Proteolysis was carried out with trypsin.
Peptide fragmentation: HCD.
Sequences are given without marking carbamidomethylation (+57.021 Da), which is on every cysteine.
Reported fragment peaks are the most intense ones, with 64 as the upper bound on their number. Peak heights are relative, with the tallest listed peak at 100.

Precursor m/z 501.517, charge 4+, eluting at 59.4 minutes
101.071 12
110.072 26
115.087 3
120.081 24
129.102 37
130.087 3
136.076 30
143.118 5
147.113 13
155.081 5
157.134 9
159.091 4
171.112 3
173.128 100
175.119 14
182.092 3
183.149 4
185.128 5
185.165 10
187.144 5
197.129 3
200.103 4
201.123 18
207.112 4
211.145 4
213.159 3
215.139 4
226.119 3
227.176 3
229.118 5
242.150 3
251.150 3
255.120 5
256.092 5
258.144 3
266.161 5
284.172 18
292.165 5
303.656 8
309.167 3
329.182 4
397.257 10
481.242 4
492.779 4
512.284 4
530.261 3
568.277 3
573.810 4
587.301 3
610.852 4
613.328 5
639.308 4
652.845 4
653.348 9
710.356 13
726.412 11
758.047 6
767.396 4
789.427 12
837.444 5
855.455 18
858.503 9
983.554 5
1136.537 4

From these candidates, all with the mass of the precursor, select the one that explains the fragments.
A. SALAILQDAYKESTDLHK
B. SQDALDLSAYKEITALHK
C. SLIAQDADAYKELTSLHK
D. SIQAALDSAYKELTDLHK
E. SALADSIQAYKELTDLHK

The answer is D, SIQAALDSAYKELTDLHK. How many b and y ions does each candidate match? 5 for A, 3 for B, 5 for C, 13 for D and 9 for E.

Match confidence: 99%
Fragment assignments: y1 at 147.113, y2 at 284.172, y3 at 397.257, y4 at 512.284, y5 at 613.328, y6 at 726.412, y7 at 855.455, y8 at 983.554, y9++ at 573.810, y11++ at 652.845, y12++ at 710.356, b2 at 201.123, b3 at 329.182, y1-H2O at 129.102, y1-NH3 at 130.087, y2-H2O at 266.161, y7-H2O at 837.444, a2 at 173.128, int(AL-CO) at 157.134, int(AL) at 185.128, int(LT-CO) at 187.144, int(LT-H2O) at 197.129, int(QA) at 200.103, int(LT) at 215.139, int(LD) at 229.118, int(IQ) at 242.150, int(LH) at 251.150, int(KE) at 258.144, int(YK) at 292.165, imm(Q) at 101.071, imm(H) at 110.072, imm(Y) at 136.076